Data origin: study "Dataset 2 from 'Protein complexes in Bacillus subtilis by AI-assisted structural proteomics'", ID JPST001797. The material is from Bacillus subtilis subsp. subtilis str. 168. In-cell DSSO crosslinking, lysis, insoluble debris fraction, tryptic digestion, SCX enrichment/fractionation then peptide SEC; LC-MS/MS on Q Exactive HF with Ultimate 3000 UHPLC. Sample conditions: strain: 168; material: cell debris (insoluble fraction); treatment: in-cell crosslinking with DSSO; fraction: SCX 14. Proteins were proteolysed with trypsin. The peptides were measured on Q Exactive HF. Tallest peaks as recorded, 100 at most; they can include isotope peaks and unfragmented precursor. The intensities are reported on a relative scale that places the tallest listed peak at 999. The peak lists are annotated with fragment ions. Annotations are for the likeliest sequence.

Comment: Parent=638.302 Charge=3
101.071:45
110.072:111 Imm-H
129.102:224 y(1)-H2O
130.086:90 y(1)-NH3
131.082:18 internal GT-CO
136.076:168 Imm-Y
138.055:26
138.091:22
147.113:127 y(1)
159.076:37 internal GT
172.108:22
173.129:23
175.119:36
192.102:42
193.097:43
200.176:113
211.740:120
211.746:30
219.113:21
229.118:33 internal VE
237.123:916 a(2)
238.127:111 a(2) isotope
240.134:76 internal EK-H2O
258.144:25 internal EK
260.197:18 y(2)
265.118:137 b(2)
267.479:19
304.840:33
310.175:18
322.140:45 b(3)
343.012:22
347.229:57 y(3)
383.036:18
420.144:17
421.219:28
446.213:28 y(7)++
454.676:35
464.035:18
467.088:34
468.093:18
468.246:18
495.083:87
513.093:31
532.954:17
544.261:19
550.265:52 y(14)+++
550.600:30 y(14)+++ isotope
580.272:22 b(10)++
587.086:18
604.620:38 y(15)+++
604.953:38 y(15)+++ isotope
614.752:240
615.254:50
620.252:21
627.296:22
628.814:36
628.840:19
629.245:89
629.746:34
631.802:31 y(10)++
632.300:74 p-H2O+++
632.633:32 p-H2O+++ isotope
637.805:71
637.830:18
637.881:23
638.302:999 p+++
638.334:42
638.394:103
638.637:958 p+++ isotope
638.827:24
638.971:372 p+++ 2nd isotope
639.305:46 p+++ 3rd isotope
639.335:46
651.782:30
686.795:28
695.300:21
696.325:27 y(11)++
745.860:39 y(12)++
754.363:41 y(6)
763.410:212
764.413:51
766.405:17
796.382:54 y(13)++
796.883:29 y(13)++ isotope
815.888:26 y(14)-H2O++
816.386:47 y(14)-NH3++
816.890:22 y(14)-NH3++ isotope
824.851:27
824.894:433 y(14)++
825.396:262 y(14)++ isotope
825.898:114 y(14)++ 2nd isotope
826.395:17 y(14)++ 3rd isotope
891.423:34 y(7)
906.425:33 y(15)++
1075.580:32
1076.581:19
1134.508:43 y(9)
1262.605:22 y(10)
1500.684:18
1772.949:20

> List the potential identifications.
TYGTVEKNEHDYESLK
Confidence in the match: 99%